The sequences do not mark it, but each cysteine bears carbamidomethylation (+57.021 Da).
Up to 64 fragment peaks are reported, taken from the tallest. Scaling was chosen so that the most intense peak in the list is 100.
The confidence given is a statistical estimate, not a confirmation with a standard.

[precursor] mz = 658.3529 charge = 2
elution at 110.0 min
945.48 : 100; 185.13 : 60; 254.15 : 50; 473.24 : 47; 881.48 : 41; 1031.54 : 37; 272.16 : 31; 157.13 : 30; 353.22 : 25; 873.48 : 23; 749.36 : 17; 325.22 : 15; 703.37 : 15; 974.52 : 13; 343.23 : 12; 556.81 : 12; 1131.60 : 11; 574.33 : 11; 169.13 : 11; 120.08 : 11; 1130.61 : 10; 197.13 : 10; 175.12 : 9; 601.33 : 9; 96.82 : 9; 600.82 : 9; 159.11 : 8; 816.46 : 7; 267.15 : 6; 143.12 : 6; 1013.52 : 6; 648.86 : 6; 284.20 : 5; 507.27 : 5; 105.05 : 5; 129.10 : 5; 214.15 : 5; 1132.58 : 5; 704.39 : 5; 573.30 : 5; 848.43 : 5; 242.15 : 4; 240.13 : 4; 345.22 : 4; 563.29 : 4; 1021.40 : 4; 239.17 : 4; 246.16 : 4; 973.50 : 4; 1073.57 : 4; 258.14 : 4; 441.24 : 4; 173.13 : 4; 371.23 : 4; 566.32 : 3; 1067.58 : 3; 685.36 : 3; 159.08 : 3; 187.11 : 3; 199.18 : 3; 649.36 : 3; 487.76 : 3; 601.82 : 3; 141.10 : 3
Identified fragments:
* 175.12 = y1 +R
* 345.22 = y3 +LG
* 563.29 = y5 +AM(ox)
* 749.36 = y7 +GE
* 848.43 = y8 +V
* 945.48 = y9 +P
* 473.24 = y9^2+
* 601.82 = y12^2+ +ASV
* 185.13 = b2 +IA
* 272.16 = b3 +S
* 371.23 = b4 +V
* 685.36 = y7-64
* 881.48 = y9-64
* 441.24 = y9-64^2+
* 1067.58 = y11-64
* 254.15 = b3-18
* 353.22 = b4-18
* 157.13 = a2
* 343.23 = a4
* 159.08 = internal AS
* 159.11 = internal SV-28
* 169.13 = internal VP-28
* 187.11 = internal SV
* 197.13 = internal VP
* 240.13 = internal ASV-18
* 258.14 = internal ASV
Sequence: IASVPVGEAM(ox)LGR
Confidence: 99%
PTMs: oxidation on M10
Precursor error: -4.0 ppm
Likely co-fragmented peptide: ALVGTGLETQVAR [z=2] - y2 246.16, b3 284.20, y5 574.33, y6 703.37, y7 816.46, y8 873.48, y9 974.52, y10 1031.54, y11 1130.61

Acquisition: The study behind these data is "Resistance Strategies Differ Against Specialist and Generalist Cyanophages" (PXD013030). Experimental condition: organism: Synechococcus; treatment: cyanophage infection. The proteins had been digested by trypsin. Acquisition: HCD on Q Exactive.